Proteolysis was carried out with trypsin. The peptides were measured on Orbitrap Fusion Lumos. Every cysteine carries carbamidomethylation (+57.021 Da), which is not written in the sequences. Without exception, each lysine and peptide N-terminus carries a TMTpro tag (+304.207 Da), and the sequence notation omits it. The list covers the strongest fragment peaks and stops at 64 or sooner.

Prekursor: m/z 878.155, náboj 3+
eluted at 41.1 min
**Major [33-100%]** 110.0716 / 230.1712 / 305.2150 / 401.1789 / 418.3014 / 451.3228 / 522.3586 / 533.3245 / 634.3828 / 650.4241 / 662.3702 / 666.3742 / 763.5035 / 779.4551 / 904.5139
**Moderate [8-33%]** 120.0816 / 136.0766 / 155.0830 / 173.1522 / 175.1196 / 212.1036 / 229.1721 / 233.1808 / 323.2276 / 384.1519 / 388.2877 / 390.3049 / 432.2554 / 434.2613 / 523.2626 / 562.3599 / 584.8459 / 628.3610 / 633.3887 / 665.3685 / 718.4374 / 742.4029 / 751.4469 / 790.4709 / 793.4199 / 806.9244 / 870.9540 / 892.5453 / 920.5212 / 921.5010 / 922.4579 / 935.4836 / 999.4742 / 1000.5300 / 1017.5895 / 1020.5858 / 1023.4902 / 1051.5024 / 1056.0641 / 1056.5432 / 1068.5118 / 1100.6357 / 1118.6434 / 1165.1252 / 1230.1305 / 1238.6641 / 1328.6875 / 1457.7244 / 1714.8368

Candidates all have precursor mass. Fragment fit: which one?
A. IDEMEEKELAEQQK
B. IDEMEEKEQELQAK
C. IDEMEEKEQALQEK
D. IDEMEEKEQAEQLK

Answer: B (IDEMEEKEQELQAK).

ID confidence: near certain
Explained peaks: intact tag 305.22 | a1 390.30 | b1 418.30 | y1 451.32 | y2 522.36 | b2 533.32 | y3-NH3 633.39 | a3 634.38 | y3 650.42 | b3 662.37 | b7(2+) 742.40 | y4 763.50 | b4 793.42 | b8(2+) 806.92 | b9(2+) 870.95 | y5 892.55 | y10(2+) 920.52 | b5 922.46 | b10(2+) 935.48 | b6 1051.50 | b12(2+) 1056.06